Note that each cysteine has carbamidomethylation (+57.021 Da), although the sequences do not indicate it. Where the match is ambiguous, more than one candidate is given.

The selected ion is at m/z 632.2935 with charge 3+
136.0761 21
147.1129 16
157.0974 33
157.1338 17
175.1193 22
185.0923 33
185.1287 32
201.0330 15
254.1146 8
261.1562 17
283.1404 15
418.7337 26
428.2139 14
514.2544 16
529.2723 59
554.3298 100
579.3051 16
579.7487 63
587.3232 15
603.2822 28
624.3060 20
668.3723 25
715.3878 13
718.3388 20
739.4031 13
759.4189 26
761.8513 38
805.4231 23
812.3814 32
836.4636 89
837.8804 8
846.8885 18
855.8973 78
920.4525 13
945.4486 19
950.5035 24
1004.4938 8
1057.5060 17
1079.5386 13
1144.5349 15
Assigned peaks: immonium Y 136.0761, a2 157.0974, y1 175.1193, b2 185.0923, b3-H2O 254.1146, y4 529.2723, y16^3 603.2822, y12^2 718.3388, y13^2 761.8513, y6 805.4231, y14^2 812.3814, y15-H2O^2 846.8885, y15^2 855.8973, y7 920.4525, y8 1057.5060, y9 1144.5349
Call: SPSTSGPHSHDYLPQER, 99%
Mods: none; Formula: C80H119N25O29; Mass error: -1.0 ppm; Explained intensity: 43%; Cleavages seen: 11 of 16; From protein: Helicase MOV-10 (MOV10, Q9HCE1); Position in protein: 969-985; Order taken from the database: G6-H8, Y12-L13, P14-E16

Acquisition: The sample originates from Homo sapiens. Recorded for this sample: run type: fraction series; strain: Hep3B; material: cells; health: hepatocellular carcinoma; method: Q Exactive, data-dependent LC-MS/MS; fraction: fraction 21. These are HCD spectra.